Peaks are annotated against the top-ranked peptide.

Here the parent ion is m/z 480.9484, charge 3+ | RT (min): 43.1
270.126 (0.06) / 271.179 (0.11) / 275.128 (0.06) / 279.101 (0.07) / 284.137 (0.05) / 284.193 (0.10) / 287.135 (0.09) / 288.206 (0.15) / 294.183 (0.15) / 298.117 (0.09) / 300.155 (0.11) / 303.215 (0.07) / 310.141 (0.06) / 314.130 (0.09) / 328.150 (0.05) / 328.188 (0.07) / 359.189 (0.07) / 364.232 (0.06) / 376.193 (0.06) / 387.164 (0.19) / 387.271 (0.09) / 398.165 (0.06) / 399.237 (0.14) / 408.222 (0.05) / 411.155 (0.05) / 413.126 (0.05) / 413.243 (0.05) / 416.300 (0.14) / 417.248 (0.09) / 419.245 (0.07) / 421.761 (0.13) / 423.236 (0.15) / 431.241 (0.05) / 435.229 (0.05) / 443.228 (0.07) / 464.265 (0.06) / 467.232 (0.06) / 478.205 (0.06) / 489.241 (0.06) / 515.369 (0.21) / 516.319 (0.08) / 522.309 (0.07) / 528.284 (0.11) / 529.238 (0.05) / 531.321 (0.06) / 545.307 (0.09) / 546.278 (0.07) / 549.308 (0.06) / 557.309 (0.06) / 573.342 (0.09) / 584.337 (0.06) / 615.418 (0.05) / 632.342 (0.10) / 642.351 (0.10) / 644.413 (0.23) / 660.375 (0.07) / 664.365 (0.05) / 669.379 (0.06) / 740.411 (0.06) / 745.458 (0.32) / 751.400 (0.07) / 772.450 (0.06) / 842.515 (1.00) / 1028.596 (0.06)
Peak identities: 303.215 y2 +KR | 416.300 y3 +I | 515.369 y4 +V | 644.413 y5 +E | 745.458 y6 +T | 842.515 y7 +P | 421.761 y7++ | 1028.596 y8 +W | 664.365 y11++ +VAE | 284.193 b3 +LVA | 413.243 b4 +E | 364.232 y6-H2O++ | 300.155 internal VAE | 310.141 internal PTE-H2O | 328.150 internal PTE
Top hit: LVAEWPTEVIKR (secure)
Chemical formula: C67H109N17O18
Calculated monoisotopic mass: 1439.8136 Da
Error: +6.7 ppm
Bond coverage: 9 of 11
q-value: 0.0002
Protein match: Predicted protein (LOC123429495, F2EDQ7)

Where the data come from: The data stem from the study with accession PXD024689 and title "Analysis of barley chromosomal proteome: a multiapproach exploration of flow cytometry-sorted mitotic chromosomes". Organism of origin: Hordeum vulgare. Protease for the digest: trypsin. The measurements were made on maXis.